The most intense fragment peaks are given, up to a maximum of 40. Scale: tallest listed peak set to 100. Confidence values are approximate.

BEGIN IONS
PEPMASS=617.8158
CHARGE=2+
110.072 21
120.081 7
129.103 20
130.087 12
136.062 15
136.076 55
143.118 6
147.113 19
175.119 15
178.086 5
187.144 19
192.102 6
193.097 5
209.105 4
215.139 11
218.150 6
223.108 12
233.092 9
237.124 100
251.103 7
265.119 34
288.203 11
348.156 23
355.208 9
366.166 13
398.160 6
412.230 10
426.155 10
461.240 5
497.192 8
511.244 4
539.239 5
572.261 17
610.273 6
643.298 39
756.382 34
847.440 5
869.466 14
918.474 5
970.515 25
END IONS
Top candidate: TYTLLAC[Carbamidomethyl]GHAK
Conf.: 99%
Chemical formula: C54H87N15O16S
Monoisotopic mass: 1233.6176 Da
Precursor mass error: -0.4 ppm
Backbone bonds with an ion: 9 of 10
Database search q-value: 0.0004
Taxon: Spodoptera frugiperda
Neutral mass: 1233.617 Da
Stretches of unproven order: T1-Y2
Explained peaks: 237.124 -> a2, 136.076 -> imm. Y, 643.298 -> y6, 265.119 -> b2, 756.382 -> y7, 970.515 -> y9, 348.156 -> b3-H2O, 110.072 -> imm. H, 129.103 -> y1-H2O, 147.113 -> y1, 187.144 -> int. TL-CO, 572.261 -> y5, 869.466 -> y8, 366.166 -> b3, 130.087 -> y1-NH3, 215.139 -> int. TL, 412.230 -> y4, 426.155 -> int. AC[Carbamidomethyl]GH, 355.208 -> y3, 218.150 -> y2, 461.240 -> b4-H2O, 209.105 -> int. HA

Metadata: Species in the dataset: Spodoptera frugiperda and Trichoplusia ni. Experimental condition: strain: Sf21; material: cells; extract: tryptic peptides, high pH reversed-phase prefractionated; method: MaxQuant Andromeda peak list, HCD FTMS. Enzyme: trypsin. Processing: isotope clusters collapsed and converted to charge 1; other peaks left as measured.